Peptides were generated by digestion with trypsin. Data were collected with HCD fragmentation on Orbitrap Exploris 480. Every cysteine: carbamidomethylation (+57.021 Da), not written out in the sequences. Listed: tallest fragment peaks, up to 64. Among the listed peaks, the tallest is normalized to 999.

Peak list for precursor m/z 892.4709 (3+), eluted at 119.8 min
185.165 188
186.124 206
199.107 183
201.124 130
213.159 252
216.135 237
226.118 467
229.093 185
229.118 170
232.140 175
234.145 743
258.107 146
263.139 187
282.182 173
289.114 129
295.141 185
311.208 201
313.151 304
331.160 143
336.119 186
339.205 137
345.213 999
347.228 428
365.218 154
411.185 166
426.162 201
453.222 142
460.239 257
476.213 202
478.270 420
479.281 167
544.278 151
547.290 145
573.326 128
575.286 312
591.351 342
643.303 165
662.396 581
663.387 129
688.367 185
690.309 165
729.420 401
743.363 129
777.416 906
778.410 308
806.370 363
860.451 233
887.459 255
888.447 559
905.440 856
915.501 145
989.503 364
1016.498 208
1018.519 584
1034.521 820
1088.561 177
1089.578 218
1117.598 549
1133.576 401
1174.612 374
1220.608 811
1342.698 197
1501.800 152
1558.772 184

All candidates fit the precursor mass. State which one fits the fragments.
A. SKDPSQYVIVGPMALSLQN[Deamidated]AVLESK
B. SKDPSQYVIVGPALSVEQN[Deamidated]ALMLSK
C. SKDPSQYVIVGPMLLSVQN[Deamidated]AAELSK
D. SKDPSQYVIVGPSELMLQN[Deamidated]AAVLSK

Best fit: B
Counting the matched b and y ions gives 12 for A, 20 for B, 12 for C and 12 for D.

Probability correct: 99%
Peak assignments:
y7+ 777.416
b8+ 905.440
y9+ 1034.521
y11+ 1220.608
y2+ 234.145
b9+ 1018.519
y6+ 662.396
y8-NH3+ 888.447
b10+ 1117.598
int GPA 226.118
y3+ 347.228
y4+ 478.270
y10+ 1133.576
b11+ 1174.612
b7+ 806.370
y5+ 591.351
int PSQYV 575.286
b3-H2O+ 313.151
y8-H2O+ 887.459
int VI 213.159
b2+ 216.135
y9-H2O+ 1016.498
int PSQY 476.213
b13+ 1342.698
int VI-CO 185.165
int YV 263.139
int PSQYVI 688.367
b2-NH3+ 199.107
int PAL 282.182
int VE 229.118
b4-NH3+ 411.185
b6+ 643.303
y14+ 1501.800
int EQ 258.107
b3+ 331.160
b8++ 453.222
int GPAL 339.205
int LS 201.124